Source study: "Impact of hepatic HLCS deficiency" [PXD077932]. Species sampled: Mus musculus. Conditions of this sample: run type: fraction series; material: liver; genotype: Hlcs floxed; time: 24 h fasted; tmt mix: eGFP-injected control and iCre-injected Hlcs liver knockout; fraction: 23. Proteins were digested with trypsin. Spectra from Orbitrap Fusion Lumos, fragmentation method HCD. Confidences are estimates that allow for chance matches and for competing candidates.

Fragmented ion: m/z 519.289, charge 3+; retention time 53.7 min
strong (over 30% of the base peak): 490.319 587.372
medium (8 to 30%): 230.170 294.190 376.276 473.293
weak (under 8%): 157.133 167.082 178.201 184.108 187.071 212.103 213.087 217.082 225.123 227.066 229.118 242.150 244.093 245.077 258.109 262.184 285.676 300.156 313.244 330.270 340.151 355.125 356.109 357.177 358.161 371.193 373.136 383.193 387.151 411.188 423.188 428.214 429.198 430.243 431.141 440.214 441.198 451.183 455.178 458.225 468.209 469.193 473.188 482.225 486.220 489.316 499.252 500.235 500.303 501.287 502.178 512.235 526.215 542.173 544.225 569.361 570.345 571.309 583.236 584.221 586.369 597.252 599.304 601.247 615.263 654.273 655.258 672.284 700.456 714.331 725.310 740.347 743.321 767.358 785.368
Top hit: LQDEIDAALPNK(tmt) 0.99
Formula: C65[13C]4H115N16[15N]O23 | Calculated mass: 1554.8456 Da | Matched intensity: 82% | Cleavages seen: 10 of 11 | From protein: Cytochrome P450 3A13 (Cyp3a13, Q64464) | Position in protein: 331-342 | Protein's organism: Mus musculus | Order taken from the database: L1-Q2
Fragment matches: y1+ 376.276; y2+ 490.319; y3+ 587.372; y3++ 294.190; y4+ 700.456; b2+ 242.150; b3+ 357.177; b4+ 486.220; b5+ 599.304; b6+ 714.331; b7+ 785.368; y2-NH3+ 473.293; y3-H2O+ 569.361; y3-NH3+ 570.345; y3-NH3++ 285.676; b2-NH3+ 225.123; b3-NH3+ 340.151; b4-H2O+ 468.209; b4-NH3+ 469.193; b7-H2O+ 767.358; a4+ 458.225; a5+ 571.309; int(PN-CO) 184.108; int(DA) 187.071; int(PN) 212.103; int(DE-CO) 217.082; int(DE-H2O) 227.066; int(ID) 229.118; int(QD) 244.093; int(DE) 245.077; int(DAA) 258.109; int(IDA) 300.156; int(QDE-H2O) 355.125; int(DEI) 358.161; int(IDAA) 371.193; int(QDE) 373.136; int(EIDA) 429.198; int(DEID) 473.188; whole tag 230.170